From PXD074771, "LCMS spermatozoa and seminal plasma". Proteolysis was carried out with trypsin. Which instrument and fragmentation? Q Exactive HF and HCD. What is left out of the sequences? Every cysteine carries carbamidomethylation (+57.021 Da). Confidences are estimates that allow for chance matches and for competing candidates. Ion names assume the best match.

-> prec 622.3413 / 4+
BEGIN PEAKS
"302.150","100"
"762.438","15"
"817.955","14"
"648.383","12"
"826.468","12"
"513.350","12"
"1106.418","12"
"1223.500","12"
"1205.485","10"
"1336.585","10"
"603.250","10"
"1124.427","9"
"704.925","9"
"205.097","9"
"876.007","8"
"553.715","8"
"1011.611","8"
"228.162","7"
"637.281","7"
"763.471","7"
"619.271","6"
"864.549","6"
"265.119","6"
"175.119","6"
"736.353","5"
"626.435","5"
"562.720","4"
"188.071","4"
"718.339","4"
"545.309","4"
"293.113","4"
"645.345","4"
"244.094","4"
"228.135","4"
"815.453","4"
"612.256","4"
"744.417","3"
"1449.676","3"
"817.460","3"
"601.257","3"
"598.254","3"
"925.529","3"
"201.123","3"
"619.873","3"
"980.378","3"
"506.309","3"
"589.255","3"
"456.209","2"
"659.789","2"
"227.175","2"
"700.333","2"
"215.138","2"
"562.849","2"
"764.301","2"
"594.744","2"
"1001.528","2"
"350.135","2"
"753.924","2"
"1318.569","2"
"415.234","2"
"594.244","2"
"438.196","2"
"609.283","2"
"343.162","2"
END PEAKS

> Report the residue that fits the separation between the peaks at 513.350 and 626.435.
The step is 113.085; leucine or isoleucine (L/I) has residue mass 113.084 and matches it.

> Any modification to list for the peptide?
No, none.

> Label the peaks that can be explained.
175.119 y1 +R, 513.350 y4 +PLK, 626.435 y5 +L, 864.549 y7 +TH, 1011.611 y8 +F, 506.309 y8++, 562.849 y9++ +I, 619.873 y10++ +N, 648.383 y11++ +G, 704.925 y12++ +L, 762.438 y13++ +D, 826.468 y14++ +Q, 876.007 y15++ +V, 925.529 y16++ +V, 293.113 b2 +YE, 350.135 b3 +G, 637.281 b6 +STV, 736.353 b7 +V, 753.924 y13-NH3++, 817.460 y14-H2O++, 817.955 y14-NH3++, 619.271 b6-H2O, 718.339 b7-H2O, 265.119 a2, 343.162 internal-VQD

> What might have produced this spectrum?
YEGSTVVVQDLGNIFTHLPLKR [0.99]

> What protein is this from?
Carboxypeptidase (CTSA, F6QJ78), residues 346 to 367 (not unique: other genes encoding it, 1).

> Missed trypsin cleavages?
1 (after K21).